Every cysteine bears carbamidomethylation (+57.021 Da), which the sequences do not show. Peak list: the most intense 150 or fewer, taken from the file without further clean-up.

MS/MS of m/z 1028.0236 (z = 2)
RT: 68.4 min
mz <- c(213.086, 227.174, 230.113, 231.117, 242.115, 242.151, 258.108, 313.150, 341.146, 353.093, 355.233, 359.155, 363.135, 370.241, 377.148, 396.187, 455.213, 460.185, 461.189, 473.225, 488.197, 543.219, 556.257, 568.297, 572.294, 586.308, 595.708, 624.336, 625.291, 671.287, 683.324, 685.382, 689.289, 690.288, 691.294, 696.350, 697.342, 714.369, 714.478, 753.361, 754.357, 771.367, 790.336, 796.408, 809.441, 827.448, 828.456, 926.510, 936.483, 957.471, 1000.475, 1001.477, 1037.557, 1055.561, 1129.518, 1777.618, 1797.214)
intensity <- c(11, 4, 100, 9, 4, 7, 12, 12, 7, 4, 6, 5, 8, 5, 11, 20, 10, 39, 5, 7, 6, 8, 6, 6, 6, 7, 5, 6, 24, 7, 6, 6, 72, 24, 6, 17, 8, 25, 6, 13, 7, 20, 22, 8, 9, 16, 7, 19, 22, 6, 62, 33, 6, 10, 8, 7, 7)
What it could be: {"LLQETELVEPLTPSGAM(ox)PN": "secure, 99%"}
Molecular formula: C89H147N21O32S
Precursor mass error: +4.1 ppm
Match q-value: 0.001
Termini: one end was not made by the enzyme
Peak annotations:
y2	230.11
y3	377.15
y7	689.29
y8	790.34
y10	1000.48
y11	1129.52
b2	227.17
b3	355.23
b6	714.37
b7	827.45
b8	926.51
b9	1055.56
y2-NH3	213.09
y3-CH4SO	313.15
y7-CH4SO	625.29
y7-H2O	671.29
b5-NH3	568.30
b6-H2O	696.35
b6-NH3	697.34
b7-H2O	809.44
b9-H2O	1037.56
int. PSG	242.12
int. LQ	242.15
int. QE	258.11
int. QET-H2O	341.15
int. QET	359.16
int. SGAM(ox)	363.14
int. PSGAM(ox)	460.19
int. ETEL	473.23
int. QETE	488.20
y2 isotope	231.12
int. PSGAM(ox) isotope	461.19
y7 isotope	690.29
y7 2nd isotope	691.29
b7 isotope	828.46
y10 isotope	1001.48

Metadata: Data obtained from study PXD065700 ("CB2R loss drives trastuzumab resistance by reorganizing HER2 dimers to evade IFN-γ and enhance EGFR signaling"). The sample derives from Homo sapiens. Conditions of this sample: strain: HEK293T; material: cells; genotype: HER2 and HA-CB2R overexpression. Digested with trypsin. These are HCD spectra acquired on Q Exactive.